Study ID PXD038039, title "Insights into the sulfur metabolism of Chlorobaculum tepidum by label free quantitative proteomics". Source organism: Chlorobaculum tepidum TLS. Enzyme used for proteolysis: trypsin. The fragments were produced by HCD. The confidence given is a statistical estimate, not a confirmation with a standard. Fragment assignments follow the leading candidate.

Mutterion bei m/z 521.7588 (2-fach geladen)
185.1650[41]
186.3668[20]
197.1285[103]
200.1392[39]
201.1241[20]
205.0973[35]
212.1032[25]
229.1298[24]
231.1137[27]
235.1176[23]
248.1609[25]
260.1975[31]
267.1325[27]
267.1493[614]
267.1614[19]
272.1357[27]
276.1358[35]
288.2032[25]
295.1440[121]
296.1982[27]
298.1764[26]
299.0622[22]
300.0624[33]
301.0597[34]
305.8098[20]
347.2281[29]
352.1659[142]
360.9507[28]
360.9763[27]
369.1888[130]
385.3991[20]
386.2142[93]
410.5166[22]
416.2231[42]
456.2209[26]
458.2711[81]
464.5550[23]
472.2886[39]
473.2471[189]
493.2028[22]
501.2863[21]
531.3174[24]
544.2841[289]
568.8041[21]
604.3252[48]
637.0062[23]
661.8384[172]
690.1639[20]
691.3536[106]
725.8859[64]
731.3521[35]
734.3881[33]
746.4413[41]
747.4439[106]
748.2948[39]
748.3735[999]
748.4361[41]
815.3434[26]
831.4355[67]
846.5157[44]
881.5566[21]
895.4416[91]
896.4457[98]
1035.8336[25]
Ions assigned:
386.2142  y3
473.2471  y4
544.2841  y5
691.3536  y6
748.3735  y7
895.4416  y8
295.1440  b2
352.1659  b3
272.1357  y2-17
369.1888  y3-17
456.2209  y4-17
731.3521  y7-17
267.1493  a2
205.0973  internal FG
212.1032  internal PN
276.1358  internal GFA
896.4457  y8 13C
What it could be:
1. FFGFASPNR, 99%
Modifications: none
Formula: C50H67N13O12
Calculated monoisotopic mass: 1041.5032 Da
Mass error: -0.2 ppm
Intensity explained: 64%
Bonds covered: 6 of 8
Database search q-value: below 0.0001
Protein match: DNA-directed DNA polymerase (CT2284, Q8KA84)
Order not shown by the fragments: P7-R9